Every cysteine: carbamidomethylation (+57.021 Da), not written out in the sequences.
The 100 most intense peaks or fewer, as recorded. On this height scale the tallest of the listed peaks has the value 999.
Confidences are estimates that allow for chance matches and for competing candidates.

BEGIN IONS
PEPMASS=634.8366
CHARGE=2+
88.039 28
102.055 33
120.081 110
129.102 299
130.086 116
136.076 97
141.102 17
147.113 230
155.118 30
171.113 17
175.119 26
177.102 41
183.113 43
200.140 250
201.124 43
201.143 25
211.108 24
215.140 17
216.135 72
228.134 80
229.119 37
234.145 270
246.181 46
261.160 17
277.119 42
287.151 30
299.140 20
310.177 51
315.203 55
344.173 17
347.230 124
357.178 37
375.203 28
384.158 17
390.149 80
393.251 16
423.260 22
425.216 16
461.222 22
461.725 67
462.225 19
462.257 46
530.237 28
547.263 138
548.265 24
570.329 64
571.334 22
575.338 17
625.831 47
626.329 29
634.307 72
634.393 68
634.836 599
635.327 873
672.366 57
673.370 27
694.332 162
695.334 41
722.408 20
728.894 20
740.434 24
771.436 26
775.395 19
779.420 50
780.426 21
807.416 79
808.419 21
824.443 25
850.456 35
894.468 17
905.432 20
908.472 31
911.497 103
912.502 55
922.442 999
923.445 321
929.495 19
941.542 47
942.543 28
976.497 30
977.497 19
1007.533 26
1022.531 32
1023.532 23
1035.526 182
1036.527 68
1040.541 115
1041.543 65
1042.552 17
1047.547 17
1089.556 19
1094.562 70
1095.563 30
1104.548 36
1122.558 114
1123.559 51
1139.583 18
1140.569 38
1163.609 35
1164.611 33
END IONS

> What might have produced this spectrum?
KN[Deamidated]LIRT[Phospho]DVTK (prob. 95%)

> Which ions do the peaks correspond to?
147.113,y(1)
347.230,y(3)
462.257,y(4)
1140.569,y(9)
807.416,b(6)
922.442,b(7)
461.725,b(7)++
1122.558,b(9)
129.102,y(1)-H2O
130.086,y(1)-NH3
1007.533,y(8)-H2O
1104.548,b(9)-H2O
216.135,a(2)
779.420,a(6)
1094.562,a(9)
625.831,prec-H2O++
634.836,prec++
88.039,Imm-D
462.225,b(7)++ 13C
626.329,prec-H2O++ 13C
635.327,prec++ 13C
780.426,a(6) 13C
808.419,b(6) 13C
923.445,b(7) 13C
1095.563,a(9) 13C
1123.559,b(9) 13C

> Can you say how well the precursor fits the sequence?
The m/z calculates to 634.8341, so the error is +3.9 ppm.

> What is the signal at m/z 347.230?
The peak at m/z 347.230 comes from y(3), that is, the last 3 residues (VTK), charge 1+.